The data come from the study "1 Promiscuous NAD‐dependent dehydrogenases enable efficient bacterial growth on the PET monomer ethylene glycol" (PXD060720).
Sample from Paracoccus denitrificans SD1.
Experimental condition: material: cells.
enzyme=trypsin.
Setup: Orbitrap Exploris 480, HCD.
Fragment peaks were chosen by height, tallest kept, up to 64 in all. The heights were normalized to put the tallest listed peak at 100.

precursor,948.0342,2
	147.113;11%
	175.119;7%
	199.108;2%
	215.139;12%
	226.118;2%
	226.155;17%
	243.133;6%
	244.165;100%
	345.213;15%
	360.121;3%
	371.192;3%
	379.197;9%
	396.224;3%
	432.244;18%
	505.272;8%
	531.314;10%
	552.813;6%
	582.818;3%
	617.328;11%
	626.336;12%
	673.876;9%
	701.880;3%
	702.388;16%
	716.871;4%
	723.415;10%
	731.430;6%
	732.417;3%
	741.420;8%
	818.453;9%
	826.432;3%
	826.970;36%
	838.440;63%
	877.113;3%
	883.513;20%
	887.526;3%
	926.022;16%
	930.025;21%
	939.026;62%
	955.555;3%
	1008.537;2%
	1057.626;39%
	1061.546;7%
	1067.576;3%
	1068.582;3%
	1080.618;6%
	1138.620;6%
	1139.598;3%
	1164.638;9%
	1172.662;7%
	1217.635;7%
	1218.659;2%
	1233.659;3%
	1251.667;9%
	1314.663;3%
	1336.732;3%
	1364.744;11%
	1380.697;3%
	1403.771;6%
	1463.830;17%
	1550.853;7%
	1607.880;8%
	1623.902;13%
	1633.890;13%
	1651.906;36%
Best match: ELPQVRN[Deamidated]GLGVSIVSTPK 98%
Modified residues: deamidation on N7
Elemental formula: C83H143N23O27
Calculated monoisotopic mass: 1894.0524 Da
Bond coverage: 12 of 17
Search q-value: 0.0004
Organism: Paracoccus denitrificans
Measured neutral mass: 1894.054 Da
Assignments: 147.113 is y1, 199.108 is int(TP), 215.139 is a2, 226.118 is int(PQ), 226.155 is y2-H2O, 243.133 is b2, 244.165 is y2, 345.213 is y3, 432.244 is y4, 531.314 is y5, 582.818 is b11++, 617.328 is b12-H2O++, 626.336 is b12++, 673.876 is b13-H2O++, 723.415 is b6, 731.430 is y7, 732.417 is b14++, 818.453 is y16-NH3++, 826.970 is y16++, 838.440 is b7, 883.513 is y17++, 887.526 is y9, 939.026 is parent-H2O++, 1008.537 is b9, 1057.626 is y11, 1164.638 is b11, 1172.662 is y12, 1233.659 is b12-H2O, 1251.667 is b12, 1364.744 is b13, 1463.830 is b14, 1550.853 is b15, 1623.902 is a16, 1633.890 is b16-H2O, 1651.906 is b16